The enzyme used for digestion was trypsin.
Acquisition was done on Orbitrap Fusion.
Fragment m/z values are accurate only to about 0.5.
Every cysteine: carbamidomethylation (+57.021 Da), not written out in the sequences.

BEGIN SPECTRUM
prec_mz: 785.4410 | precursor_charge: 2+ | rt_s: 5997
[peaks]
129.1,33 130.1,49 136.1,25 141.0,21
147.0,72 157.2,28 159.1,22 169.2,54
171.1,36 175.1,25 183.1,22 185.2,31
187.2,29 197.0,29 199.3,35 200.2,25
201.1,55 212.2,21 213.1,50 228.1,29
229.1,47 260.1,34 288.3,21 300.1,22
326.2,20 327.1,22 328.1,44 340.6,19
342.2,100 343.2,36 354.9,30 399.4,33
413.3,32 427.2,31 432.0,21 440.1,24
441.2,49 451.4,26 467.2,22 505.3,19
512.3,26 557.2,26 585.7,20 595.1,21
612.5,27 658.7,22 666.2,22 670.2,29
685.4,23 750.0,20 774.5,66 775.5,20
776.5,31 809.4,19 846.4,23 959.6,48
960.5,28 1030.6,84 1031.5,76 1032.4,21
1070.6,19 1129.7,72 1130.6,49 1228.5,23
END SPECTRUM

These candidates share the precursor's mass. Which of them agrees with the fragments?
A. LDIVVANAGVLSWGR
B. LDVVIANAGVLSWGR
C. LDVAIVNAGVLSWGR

Result: A, LDIVVANAGVLSWGR. b and y ions matched to peaks: 10 for A, 8 for B and 8 for C.

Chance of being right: 0.99
Assignments: 175.1 (y1), 505.3 (y4), 774.5 (y7), 959.6 (y9), 1030.6 (y10), 1129.7 (y11), 229.1 (b2), 342.2 (b3), 441.2 (b4), 157.2 (y1-H2O), 201.1 (a2), 413.3 (a4), 512.3 (a5), 776.5 (precursor-H2O++), 159.1 (imm W), 775.5 (y7 M+1), 960.5 (y9 M+1), 1130.6 (y11 M+1)